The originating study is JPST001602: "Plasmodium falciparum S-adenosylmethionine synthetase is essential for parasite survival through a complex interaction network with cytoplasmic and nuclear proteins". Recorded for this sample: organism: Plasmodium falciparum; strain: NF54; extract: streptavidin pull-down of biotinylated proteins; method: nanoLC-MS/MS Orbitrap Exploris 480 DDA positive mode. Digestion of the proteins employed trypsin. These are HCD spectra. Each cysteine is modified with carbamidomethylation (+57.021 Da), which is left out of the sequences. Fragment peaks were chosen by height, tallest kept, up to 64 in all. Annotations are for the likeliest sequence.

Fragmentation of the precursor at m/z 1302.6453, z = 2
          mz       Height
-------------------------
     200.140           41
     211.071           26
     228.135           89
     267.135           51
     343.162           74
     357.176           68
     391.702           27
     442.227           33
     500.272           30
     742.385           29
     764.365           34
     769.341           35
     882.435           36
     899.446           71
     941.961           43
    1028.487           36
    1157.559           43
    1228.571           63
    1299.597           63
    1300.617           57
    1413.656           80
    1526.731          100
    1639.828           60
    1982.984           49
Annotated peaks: 1526.731 (b14), 228.135 (internal NI), 1413.656 (b13), 343.162 (internal QDV), 899.446 (b8), 357.176 (internal NIE), 1228.571 (b11), 1299.597 (b12), 1639.828 (b15), 267.135 (y2), 941.961 (b17 2+), 200.140 (internal NI-CO), 1028.487 (b9), 882.435 (b8-NH3), 769.341 (b7-NH3), 442.227 (internal DVQV), 500.272 (b4)
Candidate sequences:
- IKEEDGNIEEAANILQDVQVETF - 0.90
Modifications: none
Elemental formula: C112H178N28O43
Calculated mass: 2603.2603 Da
Error: +6.1 ppm
Bonds covered: 10 of 22
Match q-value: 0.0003
Neutral mass: 2603.276 Da
Termini: one end was not made by the enzyme
Order not fixed by the main ion series: I1-E4, D5-I8, E10-A11, Q16-D17, V18-E21, T22-F23